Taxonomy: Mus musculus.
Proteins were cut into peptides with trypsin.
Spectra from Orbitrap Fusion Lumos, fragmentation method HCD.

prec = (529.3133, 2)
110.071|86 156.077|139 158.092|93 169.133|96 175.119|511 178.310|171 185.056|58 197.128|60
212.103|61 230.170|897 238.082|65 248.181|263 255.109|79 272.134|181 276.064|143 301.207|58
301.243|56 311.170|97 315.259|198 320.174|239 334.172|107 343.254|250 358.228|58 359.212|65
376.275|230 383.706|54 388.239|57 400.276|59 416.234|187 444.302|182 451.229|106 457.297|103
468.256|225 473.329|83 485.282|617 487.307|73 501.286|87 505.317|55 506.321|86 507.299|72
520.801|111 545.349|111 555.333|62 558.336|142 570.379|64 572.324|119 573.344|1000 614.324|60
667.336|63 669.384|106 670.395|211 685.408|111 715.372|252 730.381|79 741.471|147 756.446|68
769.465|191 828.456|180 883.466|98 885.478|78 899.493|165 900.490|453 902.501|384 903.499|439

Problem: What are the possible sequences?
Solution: [TMT6plex]-LTEPVNR, almost certain

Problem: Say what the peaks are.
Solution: {"b3": 573.34, "intact tag": 230.17, "y4": 485.28, "y1": 175.12, "y6": 715.37, "b1": 343.25, "y4-NH3": 468.26, "b4": 670.40, "a1": 315.26, "b5": 769.47, "b2": 444.30, "y2-NH3": 272.13, "a5": 741.47, "a3": 545.35, "prec-NH3++": 520.80, "internal PVN": 311.17, "y1-NH3": 158.09, "b3-H2O": 555.33, "y5": 614.32}